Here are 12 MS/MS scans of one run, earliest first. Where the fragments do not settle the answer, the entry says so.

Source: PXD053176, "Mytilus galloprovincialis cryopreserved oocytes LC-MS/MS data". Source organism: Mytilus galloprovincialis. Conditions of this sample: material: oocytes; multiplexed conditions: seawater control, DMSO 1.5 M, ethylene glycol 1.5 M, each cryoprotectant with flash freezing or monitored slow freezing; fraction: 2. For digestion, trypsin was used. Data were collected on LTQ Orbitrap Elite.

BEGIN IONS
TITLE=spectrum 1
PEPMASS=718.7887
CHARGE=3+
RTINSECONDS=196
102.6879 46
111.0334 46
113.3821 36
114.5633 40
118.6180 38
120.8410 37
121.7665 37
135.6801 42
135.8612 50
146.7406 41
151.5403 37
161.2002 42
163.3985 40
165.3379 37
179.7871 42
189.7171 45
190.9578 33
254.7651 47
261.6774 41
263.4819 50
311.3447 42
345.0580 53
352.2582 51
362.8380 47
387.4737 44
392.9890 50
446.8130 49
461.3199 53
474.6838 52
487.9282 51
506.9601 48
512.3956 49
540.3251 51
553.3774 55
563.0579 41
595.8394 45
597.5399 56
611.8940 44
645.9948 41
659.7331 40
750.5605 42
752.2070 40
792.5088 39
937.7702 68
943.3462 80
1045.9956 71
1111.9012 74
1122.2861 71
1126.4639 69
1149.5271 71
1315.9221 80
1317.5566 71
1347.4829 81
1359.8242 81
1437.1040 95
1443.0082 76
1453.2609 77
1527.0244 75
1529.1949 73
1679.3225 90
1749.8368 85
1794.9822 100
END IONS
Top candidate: no confident match

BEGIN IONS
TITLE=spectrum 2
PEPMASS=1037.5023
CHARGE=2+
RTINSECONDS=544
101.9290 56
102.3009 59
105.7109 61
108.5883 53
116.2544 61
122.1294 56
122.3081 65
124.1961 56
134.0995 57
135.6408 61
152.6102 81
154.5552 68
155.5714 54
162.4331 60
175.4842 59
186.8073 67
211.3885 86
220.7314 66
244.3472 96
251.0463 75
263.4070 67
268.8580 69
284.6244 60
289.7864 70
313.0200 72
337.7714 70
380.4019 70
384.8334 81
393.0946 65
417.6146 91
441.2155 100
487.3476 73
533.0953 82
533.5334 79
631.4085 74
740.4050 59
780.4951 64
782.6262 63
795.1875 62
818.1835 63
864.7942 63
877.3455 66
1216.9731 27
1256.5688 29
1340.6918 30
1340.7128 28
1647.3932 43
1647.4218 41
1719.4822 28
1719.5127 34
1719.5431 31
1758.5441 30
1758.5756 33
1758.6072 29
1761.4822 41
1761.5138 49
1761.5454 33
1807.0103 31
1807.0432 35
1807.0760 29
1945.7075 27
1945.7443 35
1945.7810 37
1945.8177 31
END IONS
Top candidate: unassigned

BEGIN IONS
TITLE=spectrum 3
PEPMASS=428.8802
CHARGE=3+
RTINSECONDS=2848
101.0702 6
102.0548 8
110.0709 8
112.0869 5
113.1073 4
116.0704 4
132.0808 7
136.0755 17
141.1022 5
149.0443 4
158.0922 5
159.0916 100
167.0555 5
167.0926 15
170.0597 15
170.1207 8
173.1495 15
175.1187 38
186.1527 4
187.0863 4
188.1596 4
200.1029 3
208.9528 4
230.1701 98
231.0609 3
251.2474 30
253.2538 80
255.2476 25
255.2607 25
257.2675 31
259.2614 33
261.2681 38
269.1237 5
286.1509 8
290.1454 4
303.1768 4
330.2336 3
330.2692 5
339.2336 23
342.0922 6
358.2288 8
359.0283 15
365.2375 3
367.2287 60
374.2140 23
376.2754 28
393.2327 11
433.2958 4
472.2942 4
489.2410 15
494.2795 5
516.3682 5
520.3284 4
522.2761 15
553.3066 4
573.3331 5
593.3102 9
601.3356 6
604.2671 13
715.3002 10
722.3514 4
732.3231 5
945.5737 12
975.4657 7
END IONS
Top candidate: (tmt)-HWQDDAQR (98%)
Modified residues: a TMT 6/10/11-plex tag on the N-terminus
Bonds covered: 7 of 7
Ion assignments:
175.1187: y_1
303.1768: y_2
374.2140: y_3
489.2410: y_4
604.2671: y_5
732.3231: y_6
367.2287: b_1
553.3066: b_2
158.0922: y_1-NH3
286.1509: y_2-NH3
715.3002: y_6-NH3
339.2336: a_1
101.0702: Q immonium
110.0709: H immonium
112.0869: R-NH3 immonium
159.0916: W immonium
230.1701: whole tag

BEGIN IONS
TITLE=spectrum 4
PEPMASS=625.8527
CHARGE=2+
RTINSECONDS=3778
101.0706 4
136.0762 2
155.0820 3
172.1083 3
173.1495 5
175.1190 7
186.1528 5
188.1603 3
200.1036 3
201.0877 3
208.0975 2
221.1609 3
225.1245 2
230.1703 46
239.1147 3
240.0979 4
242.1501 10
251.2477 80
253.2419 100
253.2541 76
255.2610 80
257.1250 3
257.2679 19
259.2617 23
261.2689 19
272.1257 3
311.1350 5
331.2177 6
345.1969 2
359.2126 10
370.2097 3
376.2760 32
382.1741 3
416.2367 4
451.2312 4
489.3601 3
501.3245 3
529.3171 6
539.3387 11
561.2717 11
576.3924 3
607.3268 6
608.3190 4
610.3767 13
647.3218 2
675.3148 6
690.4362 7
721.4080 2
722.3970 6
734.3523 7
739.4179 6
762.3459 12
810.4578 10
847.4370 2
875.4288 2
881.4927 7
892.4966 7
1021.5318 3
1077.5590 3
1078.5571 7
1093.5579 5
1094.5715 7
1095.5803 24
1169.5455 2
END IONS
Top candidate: (tmt)-ESDNSIK(tmt) (75%)
Ion assignments:
376.2760: y_1
489.3601: y_2
576.3924: y_3
690.4362: y_4
892.4966: y_6
359.2126: b_1
561.2717: b_3
675.3148: b_4
762.3459: b_5
875.4288: b_6
331.2177: a_1
647.3218: a_4
734.3523: a_5
847.4370: a_6
230.1703: whole tag

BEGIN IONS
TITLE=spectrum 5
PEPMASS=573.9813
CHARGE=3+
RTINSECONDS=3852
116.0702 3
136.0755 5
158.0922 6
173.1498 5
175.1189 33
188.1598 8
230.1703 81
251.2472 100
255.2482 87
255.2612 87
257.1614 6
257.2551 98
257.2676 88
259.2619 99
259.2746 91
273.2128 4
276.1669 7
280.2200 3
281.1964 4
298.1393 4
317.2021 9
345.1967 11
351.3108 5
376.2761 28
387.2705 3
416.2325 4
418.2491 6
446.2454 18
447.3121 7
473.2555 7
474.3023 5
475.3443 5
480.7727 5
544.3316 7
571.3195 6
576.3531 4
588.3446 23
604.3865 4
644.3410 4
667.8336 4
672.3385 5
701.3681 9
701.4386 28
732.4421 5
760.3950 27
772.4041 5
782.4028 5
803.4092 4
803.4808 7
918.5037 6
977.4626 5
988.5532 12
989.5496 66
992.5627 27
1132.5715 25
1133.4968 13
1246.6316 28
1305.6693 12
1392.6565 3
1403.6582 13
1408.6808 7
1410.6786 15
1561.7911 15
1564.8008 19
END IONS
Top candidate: (tmt)-K(tmt)EEDGDNSIVR (90%)
Modified residues: a TMT 6/10/11-plex tag on the N-terminus and a TMT 6/10/11-plex tag on K1
Bonds covered: 6 of 10
Ion assignments:
175.1189: y_1
387.2705: y_3
474.3023: y_4
588.3446: y_5
760.3950: y_7
1133.4968: y_10
480.7727: b_4²⁺
1246.6316: b_7
158.0922: y_1-NH3
257.1614: y_2-NH3
571.3195: y_5-NH3
230.1703: whole tag

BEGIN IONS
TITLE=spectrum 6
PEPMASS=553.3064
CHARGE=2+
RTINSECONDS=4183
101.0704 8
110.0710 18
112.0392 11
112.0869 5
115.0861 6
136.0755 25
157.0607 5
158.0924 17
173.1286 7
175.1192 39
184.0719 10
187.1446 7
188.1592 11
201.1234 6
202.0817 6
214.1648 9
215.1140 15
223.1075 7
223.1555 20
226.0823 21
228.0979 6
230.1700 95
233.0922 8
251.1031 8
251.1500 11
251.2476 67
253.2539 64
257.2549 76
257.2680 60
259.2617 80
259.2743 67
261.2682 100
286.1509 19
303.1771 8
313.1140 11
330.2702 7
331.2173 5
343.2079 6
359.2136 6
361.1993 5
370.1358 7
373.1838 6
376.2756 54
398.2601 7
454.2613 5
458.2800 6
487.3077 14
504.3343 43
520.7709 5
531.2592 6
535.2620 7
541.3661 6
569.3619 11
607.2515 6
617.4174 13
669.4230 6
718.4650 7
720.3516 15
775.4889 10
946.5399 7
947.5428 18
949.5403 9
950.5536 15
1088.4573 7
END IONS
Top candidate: (ac)-SNSGTLQK(tmt) (90%)
Modified residues: acetylation on the N-terminus and a TMT 6/10/11-plex tag on K8
Bonds covered: 5 of 7
Ion assignments:
376.2756: y_1
504.3343: y_2
617.4174: y_3
718.4650: y_4
775.4889: y_5
487.3077: y_2-NH3
226.0823: b_2-H2O
313.1140: b_3-H2O
370.1358: b_4-H2O
101.0704: Q immonium
230.1700: whole tag

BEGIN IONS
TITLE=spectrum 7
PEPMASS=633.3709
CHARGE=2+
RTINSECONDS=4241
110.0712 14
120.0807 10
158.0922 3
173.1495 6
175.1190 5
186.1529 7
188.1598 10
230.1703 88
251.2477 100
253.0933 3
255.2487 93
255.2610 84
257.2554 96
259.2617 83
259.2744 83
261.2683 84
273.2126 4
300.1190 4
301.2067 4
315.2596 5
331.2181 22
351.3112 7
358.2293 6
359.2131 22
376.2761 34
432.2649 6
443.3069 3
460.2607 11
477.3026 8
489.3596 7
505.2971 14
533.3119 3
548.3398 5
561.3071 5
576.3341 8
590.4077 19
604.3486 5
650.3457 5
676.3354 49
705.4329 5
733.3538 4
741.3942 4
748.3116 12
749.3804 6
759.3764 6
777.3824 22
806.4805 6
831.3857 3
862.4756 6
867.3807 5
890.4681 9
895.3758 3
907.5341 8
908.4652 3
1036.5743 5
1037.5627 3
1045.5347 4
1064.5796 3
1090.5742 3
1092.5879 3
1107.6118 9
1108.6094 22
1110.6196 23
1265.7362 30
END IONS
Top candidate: (tmt)-ETTDTLK(tmt) (40%); alternatively (tmt)-ETTTDLK(tmt) (25%)
Ion assignments (top candidate):
376.2761: y_1
489.3596: y_2
590.4077: y_3
705.4329: y_4
806.4805: y_5
907.5341: y_6
359.2131: b_1
460.2607: b_2
561.3071: b_3
676.3354: b_4
777.3824: b_5
890.4681: b_6
759.3764: b_5-H2O
331.2181: a_1
432.2649: a_2
533.3119: a_3
862.4756: a_6
1265.7362: parent
230.1703: whole tag

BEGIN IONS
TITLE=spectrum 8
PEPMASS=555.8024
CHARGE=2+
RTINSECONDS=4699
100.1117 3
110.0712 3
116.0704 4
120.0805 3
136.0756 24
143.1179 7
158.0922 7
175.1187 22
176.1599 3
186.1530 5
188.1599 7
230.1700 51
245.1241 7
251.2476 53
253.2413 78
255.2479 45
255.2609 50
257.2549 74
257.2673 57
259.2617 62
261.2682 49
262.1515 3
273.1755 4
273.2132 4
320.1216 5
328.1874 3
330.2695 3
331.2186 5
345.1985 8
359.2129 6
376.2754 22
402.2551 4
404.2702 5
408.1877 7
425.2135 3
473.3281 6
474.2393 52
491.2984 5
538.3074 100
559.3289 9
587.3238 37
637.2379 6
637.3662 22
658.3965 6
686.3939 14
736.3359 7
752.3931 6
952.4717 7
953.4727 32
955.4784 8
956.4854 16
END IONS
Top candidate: (tmt)-EDIVYSR (90%)
Modified residues: a TMT 6/10/11-plex tag on the N-terminus
Bonds covered: 6 of 6
Ion assignments:
175.1187: y_1
262.1515: y_2
425.2135: y_3
637.3662: y_5
752.3931: y_6
359.2129: b_1
474.2393: b_2
587.3238: b_3
686.3939: b_4
158.0922: y_1-NH3
245.1241: y_2-NH3
408.1877: y_3-NH3
331.2186: a_1
559.3289: a_3
658.3965: a_4
328.1874: int(DIV)
136.0756: Y immonium
230.1700: whole tag

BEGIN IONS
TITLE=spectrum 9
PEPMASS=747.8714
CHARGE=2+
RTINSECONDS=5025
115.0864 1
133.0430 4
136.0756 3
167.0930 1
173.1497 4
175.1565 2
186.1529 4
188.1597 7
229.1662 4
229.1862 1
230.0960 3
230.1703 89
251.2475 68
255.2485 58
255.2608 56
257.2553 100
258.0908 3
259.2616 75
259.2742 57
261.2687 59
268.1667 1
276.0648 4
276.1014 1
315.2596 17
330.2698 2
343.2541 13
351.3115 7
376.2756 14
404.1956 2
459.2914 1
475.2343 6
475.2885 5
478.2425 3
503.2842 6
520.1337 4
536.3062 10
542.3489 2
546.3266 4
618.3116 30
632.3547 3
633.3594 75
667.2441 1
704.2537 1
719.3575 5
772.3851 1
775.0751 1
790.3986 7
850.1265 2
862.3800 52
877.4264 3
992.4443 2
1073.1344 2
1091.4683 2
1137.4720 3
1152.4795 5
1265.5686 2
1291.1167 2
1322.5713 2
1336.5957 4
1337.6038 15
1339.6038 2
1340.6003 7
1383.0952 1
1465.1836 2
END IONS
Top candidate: (tmt)-LC(cam)DEDPC(cam)K(tmt) (80%)
Ion assignments:
376.2756: y_1
536.3062: y_2
633.3594: y_3
877.4264: y_5
1152.4795: y_7
343.2541: b_1
503.2842: b_2
618.3116: b_3
862.3800: b_5
315.2596: a_1
475.2885: a_2
520.1337: int(C(cam)DED)
133.0430: C(cam) immonium
230.1703: whole tag

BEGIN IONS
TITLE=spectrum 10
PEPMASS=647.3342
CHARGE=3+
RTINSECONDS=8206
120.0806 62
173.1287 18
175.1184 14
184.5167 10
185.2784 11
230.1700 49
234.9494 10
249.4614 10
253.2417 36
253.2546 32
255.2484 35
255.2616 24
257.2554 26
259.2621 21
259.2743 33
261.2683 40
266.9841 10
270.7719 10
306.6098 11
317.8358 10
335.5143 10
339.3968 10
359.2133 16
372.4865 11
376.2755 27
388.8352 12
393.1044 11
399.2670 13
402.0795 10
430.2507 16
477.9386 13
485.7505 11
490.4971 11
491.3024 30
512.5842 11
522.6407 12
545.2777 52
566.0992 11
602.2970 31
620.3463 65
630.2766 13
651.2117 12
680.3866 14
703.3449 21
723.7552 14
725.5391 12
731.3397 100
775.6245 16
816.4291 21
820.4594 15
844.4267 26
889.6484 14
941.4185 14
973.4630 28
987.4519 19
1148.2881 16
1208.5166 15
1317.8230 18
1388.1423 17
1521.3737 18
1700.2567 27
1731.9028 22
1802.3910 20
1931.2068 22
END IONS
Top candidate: (tmt)-EADGELEFSLEDK(tmt) (99%)
Modified residues: a TMT 6/10/11-plex tag on the N-terminus and a TMT 6/10/11-plex tag on K13
Bonds covered: 11 of 12
Ion assignments:
376.2755: y_1
491.3024: y_2
620.3463: y_3
820.4594: y_5
359.2133: b_1
430.2507: b_2
545.2777: b_3
602.2970: b_4
731.3397: b_5
844.4267: b_6
973.4630: b_7
703.3449: a_5
816.4291: a_6
120.0806: F immonium
230.1700: whole tag

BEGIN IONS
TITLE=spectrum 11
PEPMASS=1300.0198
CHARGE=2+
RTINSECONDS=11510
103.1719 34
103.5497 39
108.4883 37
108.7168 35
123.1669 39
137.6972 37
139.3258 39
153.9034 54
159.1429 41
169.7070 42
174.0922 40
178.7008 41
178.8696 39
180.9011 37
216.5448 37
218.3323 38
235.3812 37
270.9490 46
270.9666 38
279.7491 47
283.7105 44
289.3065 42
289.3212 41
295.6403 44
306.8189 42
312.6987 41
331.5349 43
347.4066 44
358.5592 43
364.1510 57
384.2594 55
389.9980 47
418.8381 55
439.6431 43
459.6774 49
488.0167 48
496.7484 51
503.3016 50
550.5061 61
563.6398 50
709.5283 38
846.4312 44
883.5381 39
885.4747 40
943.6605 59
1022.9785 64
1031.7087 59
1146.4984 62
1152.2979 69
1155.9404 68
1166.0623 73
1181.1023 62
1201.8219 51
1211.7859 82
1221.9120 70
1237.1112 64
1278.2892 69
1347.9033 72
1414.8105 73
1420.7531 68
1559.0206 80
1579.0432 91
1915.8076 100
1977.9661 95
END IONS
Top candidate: not identified

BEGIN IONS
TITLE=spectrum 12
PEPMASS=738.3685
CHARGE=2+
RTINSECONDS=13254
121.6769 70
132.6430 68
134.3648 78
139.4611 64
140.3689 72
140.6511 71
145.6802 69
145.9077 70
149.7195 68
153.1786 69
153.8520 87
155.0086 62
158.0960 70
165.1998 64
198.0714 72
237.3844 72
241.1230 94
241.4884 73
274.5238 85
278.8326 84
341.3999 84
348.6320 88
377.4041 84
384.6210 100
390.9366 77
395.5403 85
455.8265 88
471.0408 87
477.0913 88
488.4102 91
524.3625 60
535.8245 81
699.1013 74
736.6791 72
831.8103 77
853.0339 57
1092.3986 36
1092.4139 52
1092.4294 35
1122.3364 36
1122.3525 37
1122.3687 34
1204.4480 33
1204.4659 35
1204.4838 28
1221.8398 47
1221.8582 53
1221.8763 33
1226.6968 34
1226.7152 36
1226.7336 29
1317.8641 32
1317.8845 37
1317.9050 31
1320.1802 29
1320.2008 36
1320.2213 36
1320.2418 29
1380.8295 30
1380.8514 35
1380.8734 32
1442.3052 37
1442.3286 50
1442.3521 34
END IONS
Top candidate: no peptide assigned